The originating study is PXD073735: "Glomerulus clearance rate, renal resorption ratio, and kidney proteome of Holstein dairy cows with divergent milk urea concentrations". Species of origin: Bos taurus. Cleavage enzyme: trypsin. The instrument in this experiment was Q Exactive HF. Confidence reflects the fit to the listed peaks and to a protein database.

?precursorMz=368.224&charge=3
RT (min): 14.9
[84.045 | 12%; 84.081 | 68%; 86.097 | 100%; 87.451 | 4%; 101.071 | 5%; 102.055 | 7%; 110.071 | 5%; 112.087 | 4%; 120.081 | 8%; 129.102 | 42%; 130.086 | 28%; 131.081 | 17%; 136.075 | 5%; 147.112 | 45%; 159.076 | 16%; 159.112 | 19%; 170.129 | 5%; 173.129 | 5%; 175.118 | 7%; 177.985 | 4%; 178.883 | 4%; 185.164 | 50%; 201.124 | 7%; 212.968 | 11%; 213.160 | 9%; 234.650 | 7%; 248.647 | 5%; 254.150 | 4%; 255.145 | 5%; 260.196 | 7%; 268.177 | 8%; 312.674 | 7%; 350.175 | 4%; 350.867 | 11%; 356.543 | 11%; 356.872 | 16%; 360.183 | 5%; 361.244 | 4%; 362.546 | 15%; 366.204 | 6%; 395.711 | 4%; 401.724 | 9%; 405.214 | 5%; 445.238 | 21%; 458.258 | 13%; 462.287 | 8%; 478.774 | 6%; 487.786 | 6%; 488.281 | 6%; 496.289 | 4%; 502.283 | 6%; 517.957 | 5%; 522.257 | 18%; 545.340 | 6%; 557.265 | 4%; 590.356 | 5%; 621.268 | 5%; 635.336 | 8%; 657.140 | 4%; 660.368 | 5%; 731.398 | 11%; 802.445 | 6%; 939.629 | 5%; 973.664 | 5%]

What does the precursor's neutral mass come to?
The value is 1101.650 Da, the product of (m/z − 1.00728) and 3.

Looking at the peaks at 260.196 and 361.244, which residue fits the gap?
Difference 101.048, in line with threonine (T) (residue mass 101.048).

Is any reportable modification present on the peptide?
No, none.

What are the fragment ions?
y1 147.112 | y2 260.196 | y3 361.244 | y4 462.287 | y5 590.356 | y8++ 487.786 | b8++ 478.774 | y1-H2O 129.102 | y1-NH3 130.086 | b2-NH3 268.177 | b4-NH3 496.289 | b4-NH3++ 248.647 | b5-NH3++ 312.674 | precursor-NH3+++ 362.546 | imm(E-H2O) 84.045 | imm(K-NH3) 84.081 | imm(L/I) 86.097 | imm(Q) 101.071 | imm(E) 102.055 | imm(R-NH3) 112.087

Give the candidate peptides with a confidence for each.
KRVEQTTLK [confident]
Probably mixed in: VLSAADKGNVK (3+, m/z 367.88): b2 213.160 | y5 545.340 | y6 660.368 | y7 731.398 | y8 802.445